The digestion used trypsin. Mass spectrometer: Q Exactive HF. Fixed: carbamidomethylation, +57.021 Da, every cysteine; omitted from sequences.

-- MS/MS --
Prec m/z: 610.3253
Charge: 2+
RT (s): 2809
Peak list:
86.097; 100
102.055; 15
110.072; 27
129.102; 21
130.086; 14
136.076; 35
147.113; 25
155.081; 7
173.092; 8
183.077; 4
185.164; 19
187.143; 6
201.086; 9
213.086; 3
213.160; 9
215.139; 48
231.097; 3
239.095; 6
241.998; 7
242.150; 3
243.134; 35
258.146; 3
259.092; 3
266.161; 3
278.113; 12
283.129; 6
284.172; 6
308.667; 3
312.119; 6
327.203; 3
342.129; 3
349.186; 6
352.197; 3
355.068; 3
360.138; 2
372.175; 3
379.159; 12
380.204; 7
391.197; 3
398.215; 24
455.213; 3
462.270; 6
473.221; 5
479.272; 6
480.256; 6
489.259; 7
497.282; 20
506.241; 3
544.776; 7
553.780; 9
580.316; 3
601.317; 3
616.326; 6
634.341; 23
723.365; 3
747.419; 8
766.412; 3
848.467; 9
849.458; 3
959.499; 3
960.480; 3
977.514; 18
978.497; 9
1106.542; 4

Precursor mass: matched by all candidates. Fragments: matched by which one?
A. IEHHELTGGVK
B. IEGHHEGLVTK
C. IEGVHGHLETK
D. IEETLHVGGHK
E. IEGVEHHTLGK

D, IEETLHVGGHK.

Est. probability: 0.99
Peaks accounted for: 86.097 (immonium L/I), 215.139 (a2), 243.134 (b2), 110.072 (immonium H), 147.113 (y1), 398.215 (y4), 634.341 (y6), 129.102 (y1-H2O), 497.282 (y5), 977.514 (y9), 102.055 (immonium E), 130.086 (y1-NH3), 848.467 (y8), 553.780 (y10(2+)), 747.419 (y7), 380.204 (y4-H2O), 544.776 (y10-H2O(2+)), 489.259 (y9(2+)), 480.256 (y5-NH3), 284.172 (y2), 473.221 (b4), 1106.542 (y10), 342.129 (internal EET-H2O), 231.097 (internal ET), 723.365 (b6), 601.317 (prec-H2O(2+)), 259.092 (internal EE), 372.175 (b3), 352.197 (internal TLH), 213.086 (internal ET-H2O), 455.213 (b4-H2O), 959.499 (y9-H2O), 960.480 (y9-NH3), 266.161 (y2-H2O), 360.138 (internal EET)